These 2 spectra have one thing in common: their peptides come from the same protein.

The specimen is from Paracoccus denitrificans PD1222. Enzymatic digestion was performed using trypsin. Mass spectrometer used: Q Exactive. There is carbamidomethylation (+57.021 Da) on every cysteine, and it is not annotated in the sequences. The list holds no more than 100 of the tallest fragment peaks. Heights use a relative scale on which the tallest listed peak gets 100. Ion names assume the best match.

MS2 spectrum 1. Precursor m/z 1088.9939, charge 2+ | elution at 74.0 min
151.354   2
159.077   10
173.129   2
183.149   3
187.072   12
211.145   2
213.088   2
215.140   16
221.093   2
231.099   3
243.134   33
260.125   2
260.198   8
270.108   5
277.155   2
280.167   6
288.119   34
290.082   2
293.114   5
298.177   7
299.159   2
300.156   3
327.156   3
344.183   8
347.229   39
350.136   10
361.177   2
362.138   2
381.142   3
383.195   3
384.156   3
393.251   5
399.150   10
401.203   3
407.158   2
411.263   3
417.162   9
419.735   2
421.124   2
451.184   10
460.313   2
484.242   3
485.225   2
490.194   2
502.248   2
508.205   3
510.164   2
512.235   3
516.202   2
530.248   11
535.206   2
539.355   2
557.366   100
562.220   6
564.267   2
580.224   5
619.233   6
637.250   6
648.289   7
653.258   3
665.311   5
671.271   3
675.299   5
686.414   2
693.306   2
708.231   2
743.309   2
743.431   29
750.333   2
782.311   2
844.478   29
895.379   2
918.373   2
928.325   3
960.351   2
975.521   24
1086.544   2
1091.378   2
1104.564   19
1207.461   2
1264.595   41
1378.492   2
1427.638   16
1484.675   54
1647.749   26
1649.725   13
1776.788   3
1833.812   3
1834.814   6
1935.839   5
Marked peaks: 159.077 -> internal-TG, 183.149 -> internal-PI-28, 187.072 -> internal-GE, 211.145 -> internal-PI, 213.088 -> internal-ET-18, 215.140 -> a2, 221.093 -> internal-YG, 231.099 -> internal-ET, 243.134 -> b2, 260.198 -> y2, 270.108 -> internal-ETG-18, 280.167 -> internal-PIS-18, 288.119 -> internal-ETG, 290.082 -> internal-CE, 293.114 -> internal-EY, 298.177 -> internal-PIS, 344.183 -> b3, 347.229 -> y3, 350.136 -> internal-GEY, 362.138 -> internal-EMT, 383.195 -> b4-18, 384.156 -> internal-YGY, 401.203 -> b4, 407.158 -> internal-GEYG, 411.263 -> internal-PISL, 417.162 -> internal-ETGE, 421.124 -> internal-CEM, 451.184 -> internal-TGEY, 460.313 -> y4, 510.164 -> internal-GYCE, 512.235 -> b5-18, 530.248 -> b5, 539.355 -> y5-18, 557.366 -> y5, 665.311 -> a6, 675.299 -> b6-18, 686.414 -> y6, 693.306 -> b6, 743.431 -> y7, 750.333 -> b7, 844.478 -> y8, 895.379 -> b8-18, 975.521 -> y9, 1086.544 -> y10-18, 1104.564 -> y10, 1264.595 -> y11, 1484.675 -> y13, 1647.749 -> y14, 1776.788 -> y15, 1833.812 -> y16, 1834.814 -> y16 13C
Peptide candidates:
1) IETGEYGYCEMTGEPISLK: 99%

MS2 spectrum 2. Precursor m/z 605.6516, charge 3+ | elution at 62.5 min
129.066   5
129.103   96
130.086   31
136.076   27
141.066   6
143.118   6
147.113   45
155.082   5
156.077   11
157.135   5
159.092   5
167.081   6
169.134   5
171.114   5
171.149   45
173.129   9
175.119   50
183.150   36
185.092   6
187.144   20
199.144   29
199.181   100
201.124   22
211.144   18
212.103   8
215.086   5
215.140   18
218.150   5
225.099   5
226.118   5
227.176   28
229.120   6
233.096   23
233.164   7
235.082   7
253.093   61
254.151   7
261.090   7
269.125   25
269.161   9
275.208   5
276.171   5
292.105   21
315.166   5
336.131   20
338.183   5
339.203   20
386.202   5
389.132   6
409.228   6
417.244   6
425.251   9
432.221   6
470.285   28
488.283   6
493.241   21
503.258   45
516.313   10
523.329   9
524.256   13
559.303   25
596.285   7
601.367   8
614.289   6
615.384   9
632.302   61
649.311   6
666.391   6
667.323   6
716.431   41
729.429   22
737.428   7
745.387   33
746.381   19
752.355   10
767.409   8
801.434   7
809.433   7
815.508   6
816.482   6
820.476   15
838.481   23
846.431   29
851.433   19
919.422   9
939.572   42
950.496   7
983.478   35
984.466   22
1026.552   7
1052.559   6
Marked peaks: 175.119 -> y1, 201.124 -> a2, 229.120 -> b2, 432.221 -> y3, 503.258 -> y4, 614.289 -> y5-18, 632.302 -> y5, 666.391 -> b6, 737.428 -> b7, 745.387 -> y6, 820.476 -> b8-18, 838.481 -> b8, 846.431 -> y7, 851.433 -> y15(2+), 1052.559 -> b10-18
Peptide candidates:
1) LDARPIATMTLEAQER: 99%

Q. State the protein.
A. RNA polymerase-binding transcription factor DksA (dksA, A1AZG5).

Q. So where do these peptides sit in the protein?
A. IETGEYGYCEMTGEPISLK (94-112), LDARPIATMTLEAQER (114-129).

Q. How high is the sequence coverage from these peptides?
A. 25% coverage, from 35 of 140 residues.